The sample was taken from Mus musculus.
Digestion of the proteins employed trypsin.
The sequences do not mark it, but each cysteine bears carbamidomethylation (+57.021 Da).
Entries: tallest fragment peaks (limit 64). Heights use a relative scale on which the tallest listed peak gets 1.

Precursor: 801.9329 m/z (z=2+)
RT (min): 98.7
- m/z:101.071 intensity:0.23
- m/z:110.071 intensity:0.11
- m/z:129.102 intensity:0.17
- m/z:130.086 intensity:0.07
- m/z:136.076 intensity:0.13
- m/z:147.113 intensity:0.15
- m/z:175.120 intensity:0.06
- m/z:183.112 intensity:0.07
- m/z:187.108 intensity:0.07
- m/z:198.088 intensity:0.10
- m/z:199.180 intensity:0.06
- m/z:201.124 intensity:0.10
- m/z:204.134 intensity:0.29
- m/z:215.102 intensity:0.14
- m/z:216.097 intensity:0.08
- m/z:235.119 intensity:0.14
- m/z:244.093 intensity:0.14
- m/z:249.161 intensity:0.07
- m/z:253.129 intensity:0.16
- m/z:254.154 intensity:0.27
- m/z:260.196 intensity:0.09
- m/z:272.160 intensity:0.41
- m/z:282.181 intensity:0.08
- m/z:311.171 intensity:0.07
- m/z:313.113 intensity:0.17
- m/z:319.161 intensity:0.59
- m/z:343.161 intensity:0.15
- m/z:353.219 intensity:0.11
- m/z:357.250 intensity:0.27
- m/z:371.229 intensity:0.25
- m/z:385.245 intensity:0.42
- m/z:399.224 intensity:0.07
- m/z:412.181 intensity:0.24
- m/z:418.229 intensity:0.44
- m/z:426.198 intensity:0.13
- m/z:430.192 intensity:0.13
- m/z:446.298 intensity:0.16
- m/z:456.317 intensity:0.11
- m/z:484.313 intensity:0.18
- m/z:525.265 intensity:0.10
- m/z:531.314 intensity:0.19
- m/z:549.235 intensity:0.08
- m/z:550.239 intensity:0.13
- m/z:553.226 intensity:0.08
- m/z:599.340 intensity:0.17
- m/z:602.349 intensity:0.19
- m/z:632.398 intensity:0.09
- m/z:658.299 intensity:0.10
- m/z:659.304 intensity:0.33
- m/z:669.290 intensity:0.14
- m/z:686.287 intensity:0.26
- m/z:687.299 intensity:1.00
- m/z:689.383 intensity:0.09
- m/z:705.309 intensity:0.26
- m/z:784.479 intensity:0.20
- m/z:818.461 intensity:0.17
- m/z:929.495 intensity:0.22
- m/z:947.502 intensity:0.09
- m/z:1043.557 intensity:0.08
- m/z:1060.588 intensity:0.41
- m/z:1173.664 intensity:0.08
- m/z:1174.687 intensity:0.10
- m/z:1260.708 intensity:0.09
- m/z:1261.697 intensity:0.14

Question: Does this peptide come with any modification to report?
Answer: Yes, report formylation on T7.

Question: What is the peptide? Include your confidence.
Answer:
1) VDQSILT[Formyl]GESVSVIK	highly likely

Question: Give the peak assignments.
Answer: y10 1060.588, b4-18 412.181, immonium Q 101.071, y9-18 929.495, y1-18 129.102, y8 818.461, y4 446.298, b3 343.161, y1 147.113, b2 215.102, b4 430.192, b5-18 525.265, y12 1260.708, y6 632.398, y9 947.502, y2 260.196, y11 1173.664, y10-17 1043.557, a2 187.108, y1-17 130.086